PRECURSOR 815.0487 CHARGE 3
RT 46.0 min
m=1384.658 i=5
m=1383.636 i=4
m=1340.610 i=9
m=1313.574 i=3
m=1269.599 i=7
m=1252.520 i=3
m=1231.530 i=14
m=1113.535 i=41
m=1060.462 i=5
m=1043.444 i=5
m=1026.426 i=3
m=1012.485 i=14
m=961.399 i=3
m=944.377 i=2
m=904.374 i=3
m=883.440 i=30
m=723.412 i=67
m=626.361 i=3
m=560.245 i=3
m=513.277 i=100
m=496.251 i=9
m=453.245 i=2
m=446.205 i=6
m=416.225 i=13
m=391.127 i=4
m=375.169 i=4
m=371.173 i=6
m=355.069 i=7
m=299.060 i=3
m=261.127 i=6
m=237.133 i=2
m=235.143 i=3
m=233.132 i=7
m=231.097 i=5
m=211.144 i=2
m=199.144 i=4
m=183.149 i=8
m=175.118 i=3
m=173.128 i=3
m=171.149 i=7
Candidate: M(+15.99)LNANTQDGVNGVTEC(+57.02)PIPPGSR (near certain, 99%)
Calculated mass: 2442.1268 Da
Precursor error: -1.0 ppm
Share of listed intensity explained: 86%
Backbone bonds with an ion: 16 of 22
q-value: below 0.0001
Source protein: laccase (SMACR_08663, A0A8S8ZMV0)
Residues: 15-37
Taxon: Sordaria macrospora
Observed mass: 2442.124 Da
Order not shown by the fragments: M1-L2, T6-D8, N11-G12, P20-S22
Matched peaks: 175.118: y1 | 416.225: y4 | 513.277: y5 | 626.361: y6 | 723.412: y7 | 883.440: y8 | 1012.485: y9 | 1113.535: y10 | 261.127: b2 | 375.169: b3 | 446.205: b4 | 560.245: b5 | 904.374: b8 | 961.399: b9 | 1060.462: b10 | 1231.530: b12 | 496.251: y5-NH3 | 944.377: b9-NH3 | 1043.444: b10-NH3 | 1313.574: b13-NH3 | 233.132: a2 | 183.149: PI-CO internal | 211.144: PI internal | 231.097: TE internal | 371.173: C(+57.02)PI internal | 391.127: TEC(+57.02) internal

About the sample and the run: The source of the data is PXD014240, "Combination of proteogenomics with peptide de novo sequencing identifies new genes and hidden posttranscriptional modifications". This sample is of Sordaria macrospora origin. The sample: strain: R19027 (wild type); genotype: wild type; genome: PRJNA391581; material: mycelium; time: 7 days; medium: BMM liquid medium; method: trypsin digestion, pH 8. The digestion used trypsin.